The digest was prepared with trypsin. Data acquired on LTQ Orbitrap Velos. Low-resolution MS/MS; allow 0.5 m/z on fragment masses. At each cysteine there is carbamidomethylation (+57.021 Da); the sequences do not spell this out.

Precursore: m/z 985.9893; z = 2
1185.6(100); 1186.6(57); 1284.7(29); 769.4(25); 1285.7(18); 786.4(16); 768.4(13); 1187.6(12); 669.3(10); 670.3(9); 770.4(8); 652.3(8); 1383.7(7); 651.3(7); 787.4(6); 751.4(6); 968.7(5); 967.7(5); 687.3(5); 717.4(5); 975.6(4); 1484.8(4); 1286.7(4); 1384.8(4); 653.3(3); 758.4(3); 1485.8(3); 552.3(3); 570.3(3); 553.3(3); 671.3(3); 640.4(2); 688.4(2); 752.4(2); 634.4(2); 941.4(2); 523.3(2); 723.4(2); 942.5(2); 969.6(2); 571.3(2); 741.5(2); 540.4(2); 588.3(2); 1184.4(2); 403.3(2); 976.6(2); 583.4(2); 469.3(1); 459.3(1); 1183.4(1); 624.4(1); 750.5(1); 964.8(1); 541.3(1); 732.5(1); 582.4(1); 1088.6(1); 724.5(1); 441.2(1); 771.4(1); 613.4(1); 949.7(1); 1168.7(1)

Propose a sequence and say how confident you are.
EGNWTVVPINETEVVER
Est. probability: 99%

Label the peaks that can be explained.
570.3 b5-H2O | 669.3 b6-H2O | 687.3 b6 | 688.4 b6 isotope | 758.4 a7 | 768.4 b7-H2O | 769.4 b7-NH3 | 770.4 b7-NH3 isotope | 786.4 b7 | 787.4 b7 isotope | 975.6 y8 | 976.6 y8 isotope | 1185.6 y10 | 1186.6 y10 isotope | 1284.7 y11 | 1285.7 y11 isotope | 1383.7 y12 | 1384.8 y12 isotope | 1484.8 y13 | 1485.8 y13 isotope

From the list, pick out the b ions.
b6 and b7.

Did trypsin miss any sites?
None were missed.